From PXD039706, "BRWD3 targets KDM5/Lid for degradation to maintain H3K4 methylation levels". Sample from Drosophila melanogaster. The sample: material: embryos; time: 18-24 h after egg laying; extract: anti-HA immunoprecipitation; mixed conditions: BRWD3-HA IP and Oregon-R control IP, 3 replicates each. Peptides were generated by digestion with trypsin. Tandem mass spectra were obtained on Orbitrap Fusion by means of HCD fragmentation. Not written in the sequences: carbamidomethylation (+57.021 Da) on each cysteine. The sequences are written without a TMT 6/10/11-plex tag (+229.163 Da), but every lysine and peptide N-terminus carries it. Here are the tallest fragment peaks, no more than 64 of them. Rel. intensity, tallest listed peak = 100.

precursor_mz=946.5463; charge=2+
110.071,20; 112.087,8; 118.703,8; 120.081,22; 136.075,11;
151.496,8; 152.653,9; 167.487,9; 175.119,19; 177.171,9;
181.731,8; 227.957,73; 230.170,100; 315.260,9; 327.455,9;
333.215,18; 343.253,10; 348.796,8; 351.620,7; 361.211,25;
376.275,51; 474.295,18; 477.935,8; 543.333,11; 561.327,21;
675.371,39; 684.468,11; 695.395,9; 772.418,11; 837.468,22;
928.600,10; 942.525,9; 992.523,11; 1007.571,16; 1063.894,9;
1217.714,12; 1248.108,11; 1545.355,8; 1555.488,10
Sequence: MLSNPIGIAAGFDK
Certainty: probable, 90%
Mods: only the fixed ones; Matched intensity: 55%; Cleavages seen: 10 of 13
Peak assignments: imm(F) (120.08), whole tag (230.17), a1 (333.22), b1 (361.21), y1 (376.28), b2 (474.30), b3 (561.33), b4 (675.37), y4 (695.40), b5 (772.42), y6 (837.47), b7 (942.53), y8 (1007.57), y10 (1217.71)